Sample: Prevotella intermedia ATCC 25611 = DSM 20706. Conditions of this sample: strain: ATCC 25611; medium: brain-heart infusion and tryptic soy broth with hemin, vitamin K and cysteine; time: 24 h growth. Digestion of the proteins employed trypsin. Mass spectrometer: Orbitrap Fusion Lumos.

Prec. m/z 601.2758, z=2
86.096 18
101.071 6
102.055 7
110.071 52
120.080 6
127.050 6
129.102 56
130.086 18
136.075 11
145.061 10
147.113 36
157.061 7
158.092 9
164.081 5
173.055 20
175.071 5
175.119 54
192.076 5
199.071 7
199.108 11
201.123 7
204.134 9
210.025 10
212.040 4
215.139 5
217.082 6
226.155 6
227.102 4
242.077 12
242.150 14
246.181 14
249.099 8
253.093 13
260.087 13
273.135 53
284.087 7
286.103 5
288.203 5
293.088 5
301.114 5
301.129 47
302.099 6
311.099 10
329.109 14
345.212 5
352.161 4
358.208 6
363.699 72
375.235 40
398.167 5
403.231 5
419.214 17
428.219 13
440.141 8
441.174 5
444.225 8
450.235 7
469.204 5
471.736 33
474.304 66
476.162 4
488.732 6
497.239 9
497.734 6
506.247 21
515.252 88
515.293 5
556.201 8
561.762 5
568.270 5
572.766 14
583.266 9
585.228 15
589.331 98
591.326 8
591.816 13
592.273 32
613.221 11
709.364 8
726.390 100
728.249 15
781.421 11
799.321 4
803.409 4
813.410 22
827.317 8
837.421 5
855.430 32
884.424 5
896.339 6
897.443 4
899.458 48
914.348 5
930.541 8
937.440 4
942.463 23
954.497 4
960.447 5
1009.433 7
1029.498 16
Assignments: y(1)+ = 175.119, y(2)+ = 288.203, y(3)+ = 375.235, y(4)+ = 474.304, y(5)+ = 589.331, y(6)+ = 726.390, y(6)++ = 363.699, y(7)+ = 855.430, y(7)++ = 428.219, y(8)+ = 942.463, y(8)++ = 471.736, y(9)+ = 1029.498, y(9)++ = 515.252, y(10)++ = 572.766, b(2)+ = 173.055, b(3)+ = 260.087, b(5)+ = 476.162, b(6)+ = 613.221, b(7)+ = 728.249, b(8)+ = 827.317, b(9)+ = 914.348, y(1)-NH3+ = 158.092, y(3)-NH3+ = 358.208, y(6)-NH3+ = 709.364, y(7)-H2O+ = 837.421, y(7)-H2O++ = 419.214, y(9)-H2O++ = 506.247, b(3)-H2O+ = 242.077, b(4)-H2O+ = 329.109, b(9)-H2O+ = 896.339, a(2)+ = 145.061, a(6)+ = 585.228, a(8)+ = 799.321, prec-H2O++ = 592.273, SS-H2O internal = 157.061, SS internal = 175.071, SE-H2O internal = 199.071, SL internal = 201.123, SE internal = 217.082, HD internal = 253.093, HDV internal = 352.161, SSEH internal = 441.174, imm(L/I) = 86.096, imm(E) = 102.055, imm(H) = 110.071
Best hit: GDSSEHDVSLR (firm)
Modifications: none
Molecular formula: C47H76N16O21
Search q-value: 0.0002
Precursor neutral mass: 1200.537 Da
Cleavage: one end was not made by the enzyme